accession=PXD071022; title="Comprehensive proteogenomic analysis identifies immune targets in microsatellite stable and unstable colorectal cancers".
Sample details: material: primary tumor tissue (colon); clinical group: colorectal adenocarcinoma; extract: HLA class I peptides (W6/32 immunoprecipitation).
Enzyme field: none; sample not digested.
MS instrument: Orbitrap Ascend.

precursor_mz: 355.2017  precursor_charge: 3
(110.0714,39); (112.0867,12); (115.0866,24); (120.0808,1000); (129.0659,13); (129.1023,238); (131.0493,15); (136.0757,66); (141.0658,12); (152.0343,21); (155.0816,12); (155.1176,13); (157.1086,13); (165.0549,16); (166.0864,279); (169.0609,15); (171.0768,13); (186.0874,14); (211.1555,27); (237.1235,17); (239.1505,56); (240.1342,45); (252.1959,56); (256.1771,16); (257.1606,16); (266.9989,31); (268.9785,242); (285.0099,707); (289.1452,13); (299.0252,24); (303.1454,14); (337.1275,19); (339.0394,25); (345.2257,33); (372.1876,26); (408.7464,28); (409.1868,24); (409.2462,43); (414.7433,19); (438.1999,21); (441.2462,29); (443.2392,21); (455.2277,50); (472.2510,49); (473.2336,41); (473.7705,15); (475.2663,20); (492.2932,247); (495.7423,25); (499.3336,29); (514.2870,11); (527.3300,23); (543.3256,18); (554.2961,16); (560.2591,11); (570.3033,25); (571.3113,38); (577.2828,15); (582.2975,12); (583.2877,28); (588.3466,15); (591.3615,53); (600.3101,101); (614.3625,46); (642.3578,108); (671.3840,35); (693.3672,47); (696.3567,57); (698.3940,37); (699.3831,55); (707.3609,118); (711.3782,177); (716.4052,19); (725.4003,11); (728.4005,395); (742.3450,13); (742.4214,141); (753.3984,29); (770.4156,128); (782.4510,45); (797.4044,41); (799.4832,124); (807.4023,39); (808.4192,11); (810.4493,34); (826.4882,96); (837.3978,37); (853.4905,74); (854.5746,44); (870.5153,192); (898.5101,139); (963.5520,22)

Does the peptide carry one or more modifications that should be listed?
None.

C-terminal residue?
F, phenylalanine.

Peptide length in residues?
It has 9 residues.

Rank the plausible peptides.
KQDTVRVAF
ID confidence: 0.99

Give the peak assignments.
112.0867  imm. R-NH3
120.0808  b_2-H2O++
166.0864  y_1
237.1235  y_2
239.1505  b_2-H2O
240.1342  b_2-NH3
256.1771  internal VR
257.1606  b_2
372.1876  b_3
441.2462  b_8-NH3++
455.2277  b_4-H2O
472.2510  internal DTVR
473.2336  b_4
475.2663  y_4-NH3
492.2932  y_4
554.2961  b_5-H2O
591.3615  y_5
711.3782  b_6-NH3
728.4005  b_6
810.4493  b_7-NH3
870.5153  a_8
898.5101  b_8

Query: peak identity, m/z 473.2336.
The m/z 473.2336 peak is b_4, meaning the first 4 residues (KQDT), charge 1+.

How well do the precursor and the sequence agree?
That is an error of +1.0 ppm, since the calculated m/z is 355.2013.